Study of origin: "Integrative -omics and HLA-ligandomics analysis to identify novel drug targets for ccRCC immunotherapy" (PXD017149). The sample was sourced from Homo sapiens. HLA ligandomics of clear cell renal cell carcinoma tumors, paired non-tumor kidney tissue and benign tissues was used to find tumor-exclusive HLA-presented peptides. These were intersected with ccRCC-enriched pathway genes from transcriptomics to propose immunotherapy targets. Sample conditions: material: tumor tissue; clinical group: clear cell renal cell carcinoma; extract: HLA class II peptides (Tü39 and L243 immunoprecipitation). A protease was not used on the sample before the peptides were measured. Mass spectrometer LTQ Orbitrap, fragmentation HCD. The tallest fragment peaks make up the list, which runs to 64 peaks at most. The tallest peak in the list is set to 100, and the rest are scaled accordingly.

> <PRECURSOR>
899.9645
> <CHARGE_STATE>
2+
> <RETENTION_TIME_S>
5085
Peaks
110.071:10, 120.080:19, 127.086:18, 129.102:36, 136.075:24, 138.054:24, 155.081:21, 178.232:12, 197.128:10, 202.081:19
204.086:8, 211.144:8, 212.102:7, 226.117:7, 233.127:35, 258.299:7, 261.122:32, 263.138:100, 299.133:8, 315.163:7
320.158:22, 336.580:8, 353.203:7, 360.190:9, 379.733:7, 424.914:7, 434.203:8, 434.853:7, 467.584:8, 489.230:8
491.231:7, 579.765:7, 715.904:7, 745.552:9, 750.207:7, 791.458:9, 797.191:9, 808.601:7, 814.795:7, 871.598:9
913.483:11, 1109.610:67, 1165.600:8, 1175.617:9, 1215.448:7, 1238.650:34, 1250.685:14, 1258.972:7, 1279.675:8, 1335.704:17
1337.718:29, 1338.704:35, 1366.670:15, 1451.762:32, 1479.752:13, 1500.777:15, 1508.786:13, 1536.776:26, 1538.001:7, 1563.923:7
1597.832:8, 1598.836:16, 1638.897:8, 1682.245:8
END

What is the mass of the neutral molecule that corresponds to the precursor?
The calculation (m/z − 1.00728) × 2 returns 1797.914 Da.

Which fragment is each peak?
263.138 y2 +PF; 320.158 y3 +G; 1109.610 y9; 1238.650 y10 +E; 1337.718 y11 +V; 1500.777 y12 +Y; 1597.832 y13 +P; 202.081 b2 +SN; 299.133 b3 +P; 1366.670 b11; 1479.752 b12 +L; 1536.776 b13 +G; 1451.762 a12; 1508.786 a13; 127.086 int. GP-28; 155.081 int. GP; 212.102 int. NP; 233.127 int. PY-28; 261.122 int. PY; 360.190 int. PYV; 489.230 int. PYVE; 120.080 imm F; 136.075 imm Y; 1598.836 y13 13C

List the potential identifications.
  SNPYVEPRFLYLGPF (prob. 99%)